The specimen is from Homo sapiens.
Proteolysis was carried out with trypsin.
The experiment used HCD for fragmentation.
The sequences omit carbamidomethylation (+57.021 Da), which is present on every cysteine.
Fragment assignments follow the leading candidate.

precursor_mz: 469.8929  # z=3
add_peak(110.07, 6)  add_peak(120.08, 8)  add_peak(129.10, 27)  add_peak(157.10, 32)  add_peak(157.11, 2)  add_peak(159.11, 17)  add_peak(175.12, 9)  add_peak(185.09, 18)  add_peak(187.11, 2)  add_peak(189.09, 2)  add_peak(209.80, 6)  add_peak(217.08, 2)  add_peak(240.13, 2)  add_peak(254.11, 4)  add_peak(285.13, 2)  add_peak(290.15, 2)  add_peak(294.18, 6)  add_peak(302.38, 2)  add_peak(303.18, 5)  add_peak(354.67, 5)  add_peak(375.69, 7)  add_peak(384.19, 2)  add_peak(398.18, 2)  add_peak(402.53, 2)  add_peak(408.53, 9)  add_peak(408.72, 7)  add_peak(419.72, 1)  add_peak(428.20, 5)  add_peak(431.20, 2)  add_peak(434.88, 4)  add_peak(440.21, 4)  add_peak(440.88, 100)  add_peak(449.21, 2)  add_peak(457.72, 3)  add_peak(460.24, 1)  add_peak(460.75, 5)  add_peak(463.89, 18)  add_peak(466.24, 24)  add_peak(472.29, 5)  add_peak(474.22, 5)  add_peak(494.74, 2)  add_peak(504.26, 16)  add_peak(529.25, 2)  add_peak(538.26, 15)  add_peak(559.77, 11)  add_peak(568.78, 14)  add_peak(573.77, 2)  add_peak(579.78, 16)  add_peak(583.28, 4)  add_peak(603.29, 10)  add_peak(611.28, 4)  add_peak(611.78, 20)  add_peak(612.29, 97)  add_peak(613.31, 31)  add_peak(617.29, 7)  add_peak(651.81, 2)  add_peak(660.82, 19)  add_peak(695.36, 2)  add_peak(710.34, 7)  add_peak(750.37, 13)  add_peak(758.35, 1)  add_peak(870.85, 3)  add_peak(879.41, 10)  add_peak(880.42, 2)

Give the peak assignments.
175.12 y1 +R
303.18 y2 +Q
466.24 y3 +Y
613.31 y4 +F
750.37 y5 +H
375.69 y5 2+
879.41 y6 +E
440.21 y6 2+
504.26 y7 2+ +K
568.78 y8 2+ +E
612.29 y9 2+ +S
408.53 y9 3+
660.82 y10 2+ +P
440.88 y10 3+
185.09 b2 +SP
529.25 b5 +SEK
398.18 b7 2+ +EH
617.29 b10 2+ +FYQ
449.21 y3-NH3
431.20 y6-H2O 2+
559.77 y8-H2O 2+
603.29 y9-H2O 2+
651.81 y10-H2O 2+
254.11 b3-H2O
157.10 a2
463.89 parent-H2O 3+
189.09 int(SE-CO)
217.08 int(SE)
285.13 int(HF)
474.22 int(SEKE)
110.07 Imm-H
120.08 Imm-F

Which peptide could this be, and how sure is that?
SPSEKEHFYQR
Confidence: 99%